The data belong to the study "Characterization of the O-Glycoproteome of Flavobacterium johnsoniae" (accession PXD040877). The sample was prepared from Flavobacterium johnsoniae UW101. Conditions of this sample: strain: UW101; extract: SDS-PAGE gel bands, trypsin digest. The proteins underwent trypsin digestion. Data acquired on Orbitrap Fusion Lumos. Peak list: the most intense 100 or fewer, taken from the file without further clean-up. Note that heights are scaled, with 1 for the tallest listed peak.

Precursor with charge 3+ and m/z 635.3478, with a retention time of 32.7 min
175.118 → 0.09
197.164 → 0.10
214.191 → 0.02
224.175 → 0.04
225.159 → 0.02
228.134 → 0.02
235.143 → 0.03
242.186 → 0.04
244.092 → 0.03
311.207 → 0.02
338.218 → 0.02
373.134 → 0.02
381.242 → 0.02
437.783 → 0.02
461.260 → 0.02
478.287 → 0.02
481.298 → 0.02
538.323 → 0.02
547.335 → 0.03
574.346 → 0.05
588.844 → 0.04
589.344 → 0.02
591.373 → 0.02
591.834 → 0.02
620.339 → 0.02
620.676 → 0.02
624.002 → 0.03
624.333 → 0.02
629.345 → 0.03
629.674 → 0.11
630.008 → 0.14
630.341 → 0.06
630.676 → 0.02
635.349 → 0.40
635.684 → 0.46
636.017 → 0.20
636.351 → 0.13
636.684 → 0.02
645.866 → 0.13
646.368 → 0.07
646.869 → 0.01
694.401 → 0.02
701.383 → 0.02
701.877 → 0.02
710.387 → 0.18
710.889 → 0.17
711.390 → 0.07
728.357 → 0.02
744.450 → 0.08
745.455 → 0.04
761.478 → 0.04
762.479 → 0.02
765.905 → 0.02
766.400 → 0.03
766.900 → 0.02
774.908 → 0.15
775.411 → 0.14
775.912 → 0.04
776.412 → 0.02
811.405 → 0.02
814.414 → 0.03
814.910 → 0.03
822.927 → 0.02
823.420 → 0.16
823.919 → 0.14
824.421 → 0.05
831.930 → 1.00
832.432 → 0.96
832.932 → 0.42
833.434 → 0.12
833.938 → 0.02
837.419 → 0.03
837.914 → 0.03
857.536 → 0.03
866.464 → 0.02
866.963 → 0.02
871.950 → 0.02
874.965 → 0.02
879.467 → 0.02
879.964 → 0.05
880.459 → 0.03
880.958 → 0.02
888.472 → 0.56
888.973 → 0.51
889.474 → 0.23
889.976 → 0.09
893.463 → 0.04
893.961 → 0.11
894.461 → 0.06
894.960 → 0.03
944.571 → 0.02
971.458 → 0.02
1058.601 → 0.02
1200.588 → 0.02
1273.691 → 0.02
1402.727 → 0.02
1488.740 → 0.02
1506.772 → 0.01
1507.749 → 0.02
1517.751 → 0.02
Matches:
1. KINEENTNSLGIIFRR, probability 0.99
Modified residues: none; Molecular formula: C82H138N26O26; Theoretical neutral mass: 1903.0276 Da; Error: -3.1 ppm; Intensity explained: 90%; Bonds covered: 14 of 15; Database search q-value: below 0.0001; Source protein: UDP-glycosyltransferase (Fjoh_0303, A5FN72); Organism: Flavobacterium johnsoniae; Observed mass: 1903.022 Da; Order taken from the database: F14-R15
Ion assignments: 831.930 y14++ | 832.432 y14++ iso1 | 888.472 y15++ | 888.973 y15++ iso1 | 635.684 parent+++ iso1 | 832.932 y14++ iso2 | 635.349 parent+++ | 889.474 y15++ iso2 | 636.017 parent+++ iso2 | 710.387 y12++ | 710.889 y12++ iso1 | 823.420 y14-NH3++ | 774.908 y13++ | 823.919 y14-NH3++ iso1 | 775.411 y13++ iso1 | 630.008 parent-NH3+++ iso1 | 645.866 y11++ | 636.351 parent+++ iso3 | 833.434 y14++ iso3 | 629.674 parent-NH3+++ | 889.976 y15++ iso3 | 175.118 y1 | 744.450 y6-NH3 | 646.368 y11++ iso1 | 711.390 y12++ iso2 | 630.341 parent-NH3+++ iso2 | 574.346 y4-NH3 | 824.421 y14-NH3++ iso2 | 879.964 y15-NH3++ | 242.186 b2 | 775.912 y13++ iso2 | 745.455 y6-NH3 iso1 | 761.478 y6 | 588.844 y10++ | 224.175 b2-H2O | 244.092 internal NE | 880.459 y15-NH3++ iso1 | 629.345 parent-H2O+++ | 766.400 y13-NH3++ | 857.536 y7-NH3 | 1200.588 b11 | 228.134 internal IN | 1058.601 y9-NH3 | 589.344 y10++ iso1 | 944.571 y8-NH3 | 776.412 y13++ iso3 | 591.373 y4 | 373.134 internal NEE | 630.676 parent-NH3+++ iso3 | 225.159 b2-NH3 | 765.905 y13-H2O++ | 766.900 y13-NH3++ iso1 | 214.191 a2 | 437.783 y7++ | 461.260 y3-NH3 | 381.242 y6++ | 1273.691 y11-NH3 | 538.323 y9++ | 879.467 y15-H2O++ | 728.357 b6 | 478.287 y3 | 822.927 y14-H2O++ | 701.383 y12-H2O++ | 880.958 y15-NH3++ iso2 | 338.218 b3-H2O | 481.298 y8++ | 762.479 y6 iso1 | 646.869 y11++ iso2